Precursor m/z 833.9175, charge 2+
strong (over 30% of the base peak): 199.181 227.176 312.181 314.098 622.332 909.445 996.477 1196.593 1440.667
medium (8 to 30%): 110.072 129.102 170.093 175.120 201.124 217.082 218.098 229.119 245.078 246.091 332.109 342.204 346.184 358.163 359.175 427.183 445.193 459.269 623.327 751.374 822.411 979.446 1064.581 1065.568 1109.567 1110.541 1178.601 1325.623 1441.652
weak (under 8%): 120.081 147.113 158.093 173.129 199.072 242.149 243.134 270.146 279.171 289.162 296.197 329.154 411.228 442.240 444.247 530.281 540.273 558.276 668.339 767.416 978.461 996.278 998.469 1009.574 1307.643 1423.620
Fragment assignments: {"158.093": "y1-NH3", "173.129": "SL-CO internal", "175.120": "y1", "199.072": "ES-H2O internal", "199.181": "a2", "201.124": "SL internal", "217.082": "ES internal", "227.176": "b2", "229.119": "ID internal", "245.078": "DE internal", "289.162": "y2", "314.098": "DES-H2O internal", "329.154": "y3-NH3", "332.109": "DES internal", "342.204": "b3", "346.184": "y3", "358.163": "IDE internal", "442.240": "y4-NH3", "445.193": "IDES internal", "459.269": "y4", "530.281": "a5", "540.273": "b5-H2O", "558.276": "b5", "622.332": "y5", "751.374": "y6", "822.411": "y7", "909.445": "y8", "978.461": "y9-H2O", "979.446": "y9-NH3", "996.477": "y9", "1109.567": "y10", "1196.593": "y11", "1440.667": "y13"}
Sequence: LIDESLSSAEYLGNR (confidence 99%)
Elemental formula: C71H115N19O27 | Precursor error: -0.3 ppm | Share of listed intensity explained: 71% | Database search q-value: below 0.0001 | Source protein: Adenylyl cyclase-associated protein (NCU08008, Q7SAN3) | Location: 181-195

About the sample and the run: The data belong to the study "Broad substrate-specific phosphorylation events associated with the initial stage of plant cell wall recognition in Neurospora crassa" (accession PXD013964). The material is from Neurospora crassa. Sample details: strain: FGSC 2489; genotype: wild type; medium: Vogel's salts, pre-grown on 2% sucrose; treatment: cellobiose; dose: 0.5%; time: 2 minute. The protease here was trypsin. Instrument = Q Exactive.